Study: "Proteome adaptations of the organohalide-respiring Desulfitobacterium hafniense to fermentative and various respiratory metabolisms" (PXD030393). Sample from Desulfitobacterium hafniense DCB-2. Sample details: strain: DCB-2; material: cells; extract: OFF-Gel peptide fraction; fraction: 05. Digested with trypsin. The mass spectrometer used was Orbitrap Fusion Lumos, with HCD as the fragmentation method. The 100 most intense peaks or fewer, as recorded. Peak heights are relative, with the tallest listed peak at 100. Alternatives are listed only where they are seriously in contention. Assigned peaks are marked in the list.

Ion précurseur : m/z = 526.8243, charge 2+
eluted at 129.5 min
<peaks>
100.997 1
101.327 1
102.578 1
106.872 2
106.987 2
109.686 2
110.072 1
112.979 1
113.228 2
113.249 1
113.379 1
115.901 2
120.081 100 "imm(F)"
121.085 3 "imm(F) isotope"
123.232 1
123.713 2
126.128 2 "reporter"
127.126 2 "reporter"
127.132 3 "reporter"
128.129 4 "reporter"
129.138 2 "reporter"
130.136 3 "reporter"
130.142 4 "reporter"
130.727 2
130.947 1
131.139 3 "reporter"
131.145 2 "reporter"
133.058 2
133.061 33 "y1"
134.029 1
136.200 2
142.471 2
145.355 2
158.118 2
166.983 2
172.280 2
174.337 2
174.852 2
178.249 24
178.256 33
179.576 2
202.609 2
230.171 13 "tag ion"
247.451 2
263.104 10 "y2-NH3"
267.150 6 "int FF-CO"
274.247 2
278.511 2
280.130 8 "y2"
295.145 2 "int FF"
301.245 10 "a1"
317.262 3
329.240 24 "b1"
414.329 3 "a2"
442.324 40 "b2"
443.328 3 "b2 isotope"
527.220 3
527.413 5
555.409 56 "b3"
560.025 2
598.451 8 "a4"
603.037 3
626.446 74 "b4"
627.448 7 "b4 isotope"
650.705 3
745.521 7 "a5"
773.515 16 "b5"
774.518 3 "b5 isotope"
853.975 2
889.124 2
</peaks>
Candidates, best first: {"[TMT6plex]-VLLAFFN": "98%"}
Modified residues: a TMT 6/10/11-plex tag on the N-terminus
Monoisotopic mass: 1051.6269 Da
Precursor error: +6.8 ppm
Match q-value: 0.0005
Taxon: Desulfitobacterium hafniense
Peptide ends: one end was not made by the enzyme
Order taken from the database: none